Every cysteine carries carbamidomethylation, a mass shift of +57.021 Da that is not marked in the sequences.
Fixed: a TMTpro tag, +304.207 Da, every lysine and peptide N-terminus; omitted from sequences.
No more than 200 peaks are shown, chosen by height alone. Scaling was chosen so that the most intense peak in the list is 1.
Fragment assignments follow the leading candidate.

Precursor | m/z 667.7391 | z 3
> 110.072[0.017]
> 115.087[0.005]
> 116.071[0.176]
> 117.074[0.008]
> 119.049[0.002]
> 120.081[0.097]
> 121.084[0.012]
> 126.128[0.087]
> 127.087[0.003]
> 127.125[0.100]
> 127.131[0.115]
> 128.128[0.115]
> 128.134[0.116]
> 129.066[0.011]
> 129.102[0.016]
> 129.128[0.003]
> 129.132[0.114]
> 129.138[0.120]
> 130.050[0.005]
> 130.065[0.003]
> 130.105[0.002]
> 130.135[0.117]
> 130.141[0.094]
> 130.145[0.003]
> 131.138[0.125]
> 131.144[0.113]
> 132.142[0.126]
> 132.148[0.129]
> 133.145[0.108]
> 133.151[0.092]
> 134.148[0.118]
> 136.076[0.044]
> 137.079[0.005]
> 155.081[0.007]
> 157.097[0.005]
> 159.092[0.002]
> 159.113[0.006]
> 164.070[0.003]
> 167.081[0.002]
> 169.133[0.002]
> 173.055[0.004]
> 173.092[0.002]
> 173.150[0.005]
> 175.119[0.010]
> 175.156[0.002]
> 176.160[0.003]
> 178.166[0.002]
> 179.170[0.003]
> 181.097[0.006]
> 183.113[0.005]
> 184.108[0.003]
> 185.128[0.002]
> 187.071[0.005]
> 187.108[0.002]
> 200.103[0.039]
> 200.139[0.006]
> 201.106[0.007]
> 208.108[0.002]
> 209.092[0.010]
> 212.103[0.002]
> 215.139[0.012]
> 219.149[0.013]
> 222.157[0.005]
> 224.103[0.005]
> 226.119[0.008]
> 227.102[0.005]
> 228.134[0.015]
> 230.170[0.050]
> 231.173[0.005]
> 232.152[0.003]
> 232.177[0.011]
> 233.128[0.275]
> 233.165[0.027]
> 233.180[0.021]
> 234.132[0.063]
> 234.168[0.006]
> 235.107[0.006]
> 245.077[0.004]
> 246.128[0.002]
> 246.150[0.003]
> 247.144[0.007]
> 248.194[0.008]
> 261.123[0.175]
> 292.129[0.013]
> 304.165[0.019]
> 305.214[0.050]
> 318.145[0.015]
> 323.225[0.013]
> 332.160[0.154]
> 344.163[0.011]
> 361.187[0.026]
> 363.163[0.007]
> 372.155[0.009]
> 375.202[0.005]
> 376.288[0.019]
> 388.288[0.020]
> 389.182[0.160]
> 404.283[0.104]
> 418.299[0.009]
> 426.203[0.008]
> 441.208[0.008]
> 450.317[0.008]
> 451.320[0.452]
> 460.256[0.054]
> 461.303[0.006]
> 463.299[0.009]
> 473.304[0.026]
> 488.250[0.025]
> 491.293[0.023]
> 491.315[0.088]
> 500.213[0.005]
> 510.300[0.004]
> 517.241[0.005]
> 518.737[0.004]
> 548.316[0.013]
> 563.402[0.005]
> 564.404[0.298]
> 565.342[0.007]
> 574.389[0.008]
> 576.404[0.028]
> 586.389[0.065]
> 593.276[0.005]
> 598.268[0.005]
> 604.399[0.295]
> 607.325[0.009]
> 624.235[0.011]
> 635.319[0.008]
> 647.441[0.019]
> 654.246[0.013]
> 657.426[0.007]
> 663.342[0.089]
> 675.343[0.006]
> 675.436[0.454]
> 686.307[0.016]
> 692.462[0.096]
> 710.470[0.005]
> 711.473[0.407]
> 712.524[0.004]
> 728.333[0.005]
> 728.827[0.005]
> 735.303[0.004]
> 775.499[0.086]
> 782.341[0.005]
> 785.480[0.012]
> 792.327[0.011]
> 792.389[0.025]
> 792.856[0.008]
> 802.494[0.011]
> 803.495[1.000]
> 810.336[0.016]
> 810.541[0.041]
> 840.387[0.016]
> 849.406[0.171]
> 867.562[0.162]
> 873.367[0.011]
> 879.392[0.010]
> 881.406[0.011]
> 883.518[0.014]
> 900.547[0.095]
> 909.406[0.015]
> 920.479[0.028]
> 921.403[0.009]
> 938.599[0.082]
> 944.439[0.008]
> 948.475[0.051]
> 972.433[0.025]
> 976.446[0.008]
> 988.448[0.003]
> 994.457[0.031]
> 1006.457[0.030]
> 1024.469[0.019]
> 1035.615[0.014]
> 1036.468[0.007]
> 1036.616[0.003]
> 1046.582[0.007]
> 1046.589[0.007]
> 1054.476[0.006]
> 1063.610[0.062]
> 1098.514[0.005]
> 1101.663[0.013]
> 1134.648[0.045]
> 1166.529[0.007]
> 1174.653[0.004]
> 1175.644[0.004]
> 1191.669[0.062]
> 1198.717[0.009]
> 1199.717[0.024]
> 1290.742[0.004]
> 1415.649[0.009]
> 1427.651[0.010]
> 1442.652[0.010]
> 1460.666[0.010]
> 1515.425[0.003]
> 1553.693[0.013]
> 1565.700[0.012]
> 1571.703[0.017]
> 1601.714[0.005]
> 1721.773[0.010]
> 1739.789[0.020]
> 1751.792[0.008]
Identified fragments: 803.495 (b5) | 675.436 (b4) | 451.320 (y1) | 711.473 (y3) | 564.404 (y2) | 604.399 (b3) | 233.128 (int PY-CO) | 261.123 (int PY) | 867.562 (y5) | 389.182 (int QPY) | 332.160 (int PYA) | 132.148 (reporter ion) | 132.142 (reporter ion) | 131.138 (reporter ion) | 129.138 (reporter ion) | 134.148 (reporter ion) | 130.135 (reporter ion) | 128.134 (reporter ion) | 127.131 (reporter ion) | 128.128 (reporter ion) | 129.132 (reporter ion) | 131.144 (reporter ion) | 133.145 (reporter ion) | 404.283 (b1) | 127.125 (reporter ion) | 120.081 (imm F) | 900.547 (b6) | 130.141 (reporter ion) | 133.151 (reporter ion) | 491.315 (b2) | 126.128 (reporter ion) | 775.499 (a5) | 938.599 (y6) | 586.389 (b3-H2O) | 234.132 (int PY-CO isotope) | 1063.610 (b7) | 1191.669 (b9) | 305.214 (intact tag) | 1134.648 (b8) | 136.076 (imm Y) | 810.541 (y4) | 200.103 (int AQ) | 576.404 (a3) | 473.304 (b2-H2O) | 488.250 (int PYAGV) | 376.288 (a1) | 304.165 (int GVF) | 647.441 (a4) | 129.102 (int GV-CO) | 228.134 (int AGV) | 883.518 (b6-NH3) | 1035.615 (a7) | 1101.663 (y7) | 219.149 (int VF-CO) | 292.129 (int YAG) | 121.084 (imm F isotope) | 785.480 (b5-H2O) | 129.066 (int AG) | 1198.717 (y8) | 635.319 (int PYAGVF) | 226.119 (int QP) | 657.426 (b4-H2O) | 247.144 (int VF) | 201.106 (int AQ isotope) | 1046.582 (b7-NH3) | 235.107 (int YA) | 375.202 (int AGVF) | 137.079 (imm Y isotope) | 157.097 (int GV) | 1290.742 (b10) | 1174.653 (b9-NH3) | 129.128 (reporter ion) | 130.145 (reporter ion) | 1036.616 (a7 isotope) | 185.128 (int LA)
Leading candidate: VSLAQPYAGVFLK
Conf.: firm, 99%
Modified residues: only the fixed ones | Monoisotopic mass: 2000.1956 Da | Intensity explained: 80% | Source protein: Lon protease homolog, mitochondrial (LONP1, A0A9F2QZN8) | Taxon: Python bivittatus | Observed mass: 2000.195 Da

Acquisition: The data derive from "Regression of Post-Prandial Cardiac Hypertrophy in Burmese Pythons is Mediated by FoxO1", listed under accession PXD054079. The material is from Python bivittatus. The sample: material: heart ventricle tissue; mixed: pooled feeding timepoints (TMT multiplex). Protein digestion was performed with trypsin. Instrument = Q Exactive HF-X. Fragments with a clear isotope pattern were recalculated as singly charged ions.